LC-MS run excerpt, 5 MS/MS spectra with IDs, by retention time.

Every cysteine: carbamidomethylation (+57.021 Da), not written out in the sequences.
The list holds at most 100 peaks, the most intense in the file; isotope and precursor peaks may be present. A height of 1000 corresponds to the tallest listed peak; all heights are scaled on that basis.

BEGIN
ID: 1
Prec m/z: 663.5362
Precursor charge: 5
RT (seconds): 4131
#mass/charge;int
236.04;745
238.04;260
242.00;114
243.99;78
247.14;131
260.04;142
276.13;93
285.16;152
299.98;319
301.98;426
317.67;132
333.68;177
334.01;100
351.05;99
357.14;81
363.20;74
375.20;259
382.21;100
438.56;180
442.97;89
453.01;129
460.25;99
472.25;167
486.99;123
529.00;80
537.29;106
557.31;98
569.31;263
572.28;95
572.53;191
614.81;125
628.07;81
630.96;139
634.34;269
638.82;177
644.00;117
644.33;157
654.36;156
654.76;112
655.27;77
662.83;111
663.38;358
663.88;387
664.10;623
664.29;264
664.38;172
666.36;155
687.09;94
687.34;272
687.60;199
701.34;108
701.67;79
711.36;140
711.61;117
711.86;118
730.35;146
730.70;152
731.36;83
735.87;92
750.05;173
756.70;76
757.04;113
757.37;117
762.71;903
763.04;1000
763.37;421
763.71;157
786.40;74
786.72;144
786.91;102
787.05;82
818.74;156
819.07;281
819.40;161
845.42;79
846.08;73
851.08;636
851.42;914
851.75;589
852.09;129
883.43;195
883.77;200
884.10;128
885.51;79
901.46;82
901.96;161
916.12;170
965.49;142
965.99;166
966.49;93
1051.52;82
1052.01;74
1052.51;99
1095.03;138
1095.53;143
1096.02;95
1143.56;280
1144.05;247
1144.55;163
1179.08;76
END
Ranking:
1) VFQPPPPPPAPSGDGATEKERGPGGQQPPQHR, 0.99
Calculated monoisotopic mass: 3312.6388 Da | Error: +1.7 ppm | Cleavages seen: 16 of 31 | Observed mass: 3312.645 Da
Fragment annotation:
y22+++ isotope: 763.04
y25+++ isotope: 851.42
y22+++: 762.71
y25+++: 851.08
y25+++ 2nd isotope: 851.75
y22+++ 2nd isotope: 763.37
y24+++ isotope: 819.07
y22++: 1143.56
y5: 634.34
b5: 569.31
b3: 375.20
y22++ isotope: 1144.05
y26+++ isotope: 883.77
y26+++: 883.43
b4: 472.25
y18++ isotope: 965.99
y22++ 2nd isotope: 1144.55
y16++ isotope: 901.96
y24+++ 2nd isotope: 819.40
y18+++ isotope: 644.33
y22+++ 3rd isotope: 763.71
y24+++: 818.74
b6: 666.36
y21+++: 730.35
y21++ isotope: 1095.53
y18++: 965.49
y21++: 1095.03
y5++: 317.67
b2: 247.14
y25+++ 3rd isotope: 852.09
y26+++ 2nd isotope: 884.10
y18+++: 644.00
y20+++: 701.34
y4: 537.29
internal-PPPPA: 460.25
internal-PPPPPA: 557.31
y18++ 2nd isotope: 966.49
y16++: 901.46
y20++: 1051.52
internal-PSGD: 357.14
y20+++ isotope: 701.67
y23++: 1179.08
y14++: 786.40
internal-PPPA: 363.20

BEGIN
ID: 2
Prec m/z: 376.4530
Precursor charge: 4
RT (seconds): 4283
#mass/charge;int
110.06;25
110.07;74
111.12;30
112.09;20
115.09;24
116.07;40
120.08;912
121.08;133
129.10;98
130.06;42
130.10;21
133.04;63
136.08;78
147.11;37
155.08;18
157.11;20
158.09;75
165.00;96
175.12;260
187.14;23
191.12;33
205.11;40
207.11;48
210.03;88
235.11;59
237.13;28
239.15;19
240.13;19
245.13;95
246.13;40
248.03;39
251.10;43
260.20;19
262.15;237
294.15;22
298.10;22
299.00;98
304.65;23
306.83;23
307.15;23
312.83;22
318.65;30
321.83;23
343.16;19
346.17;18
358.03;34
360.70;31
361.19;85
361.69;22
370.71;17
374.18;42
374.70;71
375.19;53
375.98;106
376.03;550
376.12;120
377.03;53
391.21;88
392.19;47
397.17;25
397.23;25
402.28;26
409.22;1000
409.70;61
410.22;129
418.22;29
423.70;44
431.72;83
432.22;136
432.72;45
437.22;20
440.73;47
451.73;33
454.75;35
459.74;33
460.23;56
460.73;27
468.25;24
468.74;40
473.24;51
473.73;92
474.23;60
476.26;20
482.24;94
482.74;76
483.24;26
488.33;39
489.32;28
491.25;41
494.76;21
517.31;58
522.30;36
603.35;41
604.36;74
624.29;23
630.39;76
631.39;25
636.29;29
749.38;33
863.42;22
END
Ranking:
1) QKVHCLNTLFSR, 0.99
Calculated monoisotopic mass: 1501.7824 Da | Error: +0.4 ppm | Cleavages seen: 5 of 11 | Observed mass: 1501.783 Da
Fragment annotation:
y3: 409.22
b2-H2O++: 120.08
y1: 175.12
y2: 262.15
b7-NH3++: 432.22
y3 isotope: 410.22
y2-NH3: 245.13
b8-H2O++: 482.24
y3-H2O: 391.21
b7-H2O++: 431.72
b8-H2O++ isotope: 482.74
y1-NH3: 158.09
immonium H: 110.07
b6-H2O++: 374.70
immonium C(cam): 133.04
internal-FS: 235.11
internal-FS-CO: 207.11
y3-NH3: 392.19
b7++: 440.73
b7-NH3++ isotope: 432.72
b8++: 491.25
y3++: 205.11
y2-NH3 isotope: 246.13
y4: 522.30
b6-NH3: 749.38
b5-NH3++: 318.65
b5-NH3: 636.29
internal-VH: 237.13
b8-H2O++ 2nd isotope: 483.24
internal-VHC: 397.17
b7+++: 294.15
internal-HC: 298.10
b7-NH3: 863.42
immonium R-NH3: 112.09
y1-H2O: 157.11
b4-NH3: 476.26
b2-NH3: 240.13
b2-H2O: 239.15

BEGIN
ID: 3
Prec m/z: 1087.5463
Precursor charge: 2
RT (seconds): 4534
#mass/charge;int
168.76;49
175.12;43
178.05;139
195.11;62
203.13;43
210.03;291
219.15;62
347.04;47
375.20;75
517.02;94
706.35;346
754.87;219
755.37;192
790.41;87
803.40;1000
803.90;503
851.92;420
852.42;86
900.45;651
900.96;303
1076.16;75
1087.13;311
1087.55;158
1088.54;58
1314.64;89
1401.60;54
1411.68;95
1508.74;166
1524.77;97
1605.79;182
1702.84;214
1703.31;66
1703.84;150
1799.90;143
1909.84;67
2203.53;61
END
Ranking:
1) VFQPPPPPPAPSGDGATEKER, 0.90
Calculated monoisotopic mass: 2173.0804 Da | Error: -1.1 ppm | Cleavages seen: 8 of 20 | Observed mass: 2173.078 Da
Fragment annotation:
y16++: 803.40
y18++: 900.45
y16++ isotope: 803.90
y17++: 851.92
y14++: 706.35
y15++: 754.87
y17: 1702.84
y15++ isotope: 755.37
y16: 1605.79
y15: 1508.74
parent++: 1087.55
y17 isotope: 1703.84
y18: 1799.90
y14: 1411.68
y13: 1314.64
y7: 790.41
y17++ isotope: 852.42
b3: 375.20
a2: 219.15
internal-PP: 195.11
y1: 175.12

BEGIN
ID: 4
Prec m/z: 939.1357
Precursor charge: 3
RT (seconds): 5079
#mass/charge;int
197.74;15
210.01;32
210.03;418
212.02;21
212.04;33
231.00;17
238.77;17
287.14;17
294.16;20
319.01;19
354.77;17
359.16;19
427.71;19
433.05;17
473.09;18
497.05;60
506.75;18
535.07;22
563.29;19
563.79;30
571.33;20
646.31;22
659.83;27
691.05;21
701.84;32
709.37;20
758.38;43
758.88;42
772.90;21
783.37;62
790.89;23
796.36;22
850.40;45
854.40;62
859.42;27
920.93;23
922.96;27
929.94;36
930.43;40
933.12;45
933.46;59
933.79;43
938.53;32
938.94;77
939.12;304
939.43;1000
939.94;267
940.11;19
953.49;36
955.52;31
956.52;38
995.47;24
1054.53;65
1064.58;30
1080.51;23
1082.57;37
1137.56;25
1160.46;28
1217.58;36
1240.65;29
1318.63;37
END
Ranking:
1) RPLTTSPSLEGTQETYTVAHEENVR, 0.90
Calculated monoisotopic mass: 2814.3784 Da | Error: +2.4 ppm | Cleavages seen: 10 of 24 | Observed mass: 2814.385 Da
Fragment annotation:
y9: 1054.53
y6: 783.37
y7: 854.40
parent-H2O+++ isotope: 933.46
parent-H2O+++: 933.12
parent-H2O+++ 2nd isotope: 933.79
b10: 1082.57
y11: 1318.63
y8: 953.49
y10: 1217.58
b10-H2O: 1064.58
b12: 1240.65
y11++: 659.83
b17-H2O++: 922.96
b15-H2O++: 790.89
y19++: 1080.51
y5: 646.31
y7++: 427.71
internal-GTQ: 287.14

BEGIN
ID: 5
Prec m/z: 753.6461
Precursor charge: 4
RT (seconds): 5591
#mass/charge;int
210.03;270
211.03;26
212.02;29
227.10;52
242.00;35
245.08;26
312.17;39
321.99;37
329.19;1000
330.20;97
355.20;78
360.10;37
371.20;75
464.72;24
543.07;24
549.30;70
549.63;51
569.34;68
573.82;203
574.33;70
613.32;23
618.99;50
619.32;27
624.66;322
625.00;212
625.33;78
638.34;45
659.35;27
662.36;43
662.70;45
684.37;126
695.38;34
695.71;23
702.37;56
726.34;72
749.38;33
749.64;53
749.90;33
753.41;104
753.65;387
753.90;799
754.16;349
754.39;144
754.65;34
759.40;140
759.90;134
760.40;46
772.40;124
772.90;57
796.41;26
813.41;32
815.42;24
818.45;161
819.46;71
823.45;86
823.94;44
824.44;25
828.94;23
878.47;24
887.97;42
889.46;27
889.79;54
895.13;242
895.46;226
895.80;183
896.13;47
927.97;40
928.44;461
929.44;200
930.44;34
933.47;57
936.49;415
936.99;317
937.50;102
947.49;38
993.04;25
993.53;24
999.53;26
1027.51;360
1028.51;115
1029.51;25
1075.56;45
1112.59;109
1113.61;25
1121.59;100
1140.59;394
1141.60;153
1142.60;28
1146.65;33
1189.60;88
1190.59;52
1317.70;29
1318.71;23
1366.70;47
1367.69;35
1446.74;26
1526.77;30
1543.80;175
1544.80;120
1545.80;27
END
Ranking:
1) RVDVVDEDVLPEKNQEPPALARPDPGR, 0.99
Calculated monoisotopic mass: 3010.5472 Da | Error: +2.7 ppm | Cleavages seen: 16 of 26 | Observed mass: 3010.555 Da
Fragment annotation:
y3: 329.19
parent++++ isotope: 753.90
b8: 928.44
y17++: 936.49
b10: 1140.59
parent++++: 753.65
b9: 1027.51
y17+++: 624.66
y17++ isotope: 936.99
b24+++: 895.13
b24+++ isotope: 895.46
y17+++ isotope: 625.00
y11++: 573.82
b8 isotope: 929.44
b24+++ 2nd isotope: 895.80
b10 isotope: 1141.60
y14++: 759.40
y14++ isotope: 759.90
b6: 684.37
b21+++: 772.40
b9 isotope: 1028.51
a10: 1112.59
y17++ 2nd isotope: 937.50
y3 isotope: 330.20
y15++: 823.45
internal-PEK: 355.20
y17+++ 2nd isotope: 625.33
b3: 371.20
internal-PEKNQE: 726.34
y15+++: 549.30
y11++ isotope: 574.33
b5: 569.34
b16++: 933.47
y13++: 702.37
internal-PE: 227.10
y15+++ isotope: 549.63
b24+++ 3rd isotope: 896.13
b12: 1366.70
y14++ 2nd isotope: 760.40
y18+++ isotope: 662.70
y12++: 638.34
y15++ isotope: 823.94
y18+++: 662.36
y16++: 887.97
y17-NH3++: 927.97
y3-NH3: 312.17
internal-DED: 360.10
b12 isotope: 1367.69
b8 2nd isotope: 930.44
y19+++: 695.38
parent-NH3++++: 749.38
b7: 813.41
b10 2nd isotope: 1142.60
b14-NH3++: 796.41
internal-DE: 245.08
b9 2nd isotope: 1029.51
y18++: 993.04
b22+++: 824.44
b8++: 464.72
y18++ isotope: 993.53
y19+++ isotope: 695.71

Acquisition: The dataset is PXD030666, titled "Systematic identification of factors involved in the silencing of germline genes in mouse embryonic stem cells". Sample from Mus musculus. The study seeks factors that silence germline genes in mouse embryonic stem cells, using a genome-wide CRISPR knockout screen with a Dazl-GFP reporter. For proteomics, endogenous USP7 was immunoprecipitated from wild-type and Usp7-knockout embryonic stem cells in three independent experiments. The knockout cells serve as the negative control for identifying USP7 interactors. For digestion, trypsin was used. Instrument used: Q Exactive Plus.